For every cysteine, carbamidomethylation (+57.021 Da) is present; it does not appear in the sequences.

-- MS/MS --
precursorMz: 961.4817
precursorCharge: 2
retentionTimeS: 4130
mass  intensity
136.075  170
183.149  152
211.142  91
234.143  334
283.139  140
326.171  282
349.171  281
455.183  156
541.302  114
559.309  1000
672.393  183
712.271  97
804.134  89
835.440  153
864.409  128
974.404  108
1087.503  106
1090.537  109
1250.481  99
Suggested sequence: LPGQGDQEYVYLPIDSK, probability 90%
Formula: C87H132N20O29
Theoretical neutral mass: 1920.9469 Da
Precursor error: +1.0 ppm
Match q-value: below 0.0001
Protein: Competence-induced protein Ccs50 (ccs50, A0A0H2URR5)
Taxon: Streptococcus pneumoniae
Neutral mass: 1920.949 Da
Order taken from the database: L1-P2, G3-V10, P13-I14, S16-K17
Labelled peaks: 136.075 [immonium Y], 183.149 [a2], 211.142 [b2], 234.143 [y2], 283.139 [internal-PGQ], 326.171 [internal-PID], 349.171 [y3], 541.302 [y5-18], 559.309 [y5], 672.393 [y6], 835.440 [y7], 1087.503 [b10]

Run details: The sample comes from Streptococcus pneumoniae TIGR4. Purified 70S ribosomes were lysed in LDS buffer with nuclease. 20 µg of protein was run partway into a 10% Bis-Tris gel and Coomassie stained. Each lane was cut into three slices and digested with trypsin. LC-MS/MS on a Q Exactive HF. Conditions of this sample: strain: TIGR4; material: purified 70S ribosome; extract: in-gel trypsin digest, three gel slices. Proteolytic enzyme: trypsin. Tandem mass spectra were obtained on Q Exactive HF.